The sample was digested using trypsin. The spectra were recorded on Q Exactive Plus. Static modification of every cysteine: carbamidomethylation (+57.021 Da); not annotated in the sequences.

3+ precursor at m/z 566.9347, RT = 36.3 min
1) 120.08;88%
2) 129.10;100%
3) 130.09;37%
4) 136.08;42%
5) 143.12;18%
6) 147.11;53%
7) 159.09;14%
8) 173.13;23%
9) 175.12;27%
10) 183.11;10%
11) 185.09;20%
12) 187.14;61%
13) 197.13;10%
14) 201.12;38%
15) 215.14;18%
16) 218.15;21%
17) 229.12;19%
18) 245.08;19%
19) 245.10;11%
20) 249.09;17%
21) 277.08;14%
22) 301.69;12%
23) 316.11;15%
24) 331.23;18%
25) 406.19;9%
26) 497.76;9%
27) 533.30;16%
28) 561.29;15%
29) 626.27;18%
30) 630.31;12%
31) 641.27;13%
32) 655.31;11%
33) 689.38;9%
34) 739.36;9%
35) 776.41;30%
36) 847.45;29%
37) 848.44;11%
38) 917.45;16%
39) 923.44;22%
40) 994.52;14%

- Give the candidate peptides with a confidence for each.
  M(ox)ELDEAFASKDDIAK
Confidence: firm, 99%

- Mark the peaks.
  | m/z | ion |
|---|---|
| 120.08 | immonium F |
| 129.10 | y1-H2O |
| 130.09 | y1-NH3 |
| 147.11 | y1 |
| 201.12 | y2-NH3 |
| 218.15 | y2 |
| 229.12 | internal LD |
| 245.08 | internal DE |
| 249.09 | a2 |
| 277.08 | b2 |
| 316.11 | internal DEA |
| 331.23 | y3 |
| 497.76 | y9++ |
| 561.29 | y5 |
| 641.27 | b6-CH4SO |
| 655.31 | y12++ |
| 689.38 | y6 |
| 776.41 | y7 |
| 847.45 | y8 |
| 994.52 | y9 |

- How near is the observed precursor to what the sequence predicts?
  Using the theoretical m/z of 566.9345, one obtains an error of +0.3 ppm.

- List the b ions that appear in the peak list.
  b2.

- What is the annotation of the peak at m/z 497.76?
  m/z 497.76 = y9++; the last 9 residues (FASKDDIAK), charge 2+.

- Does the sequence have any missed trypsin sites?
  1, C-terminal to K10.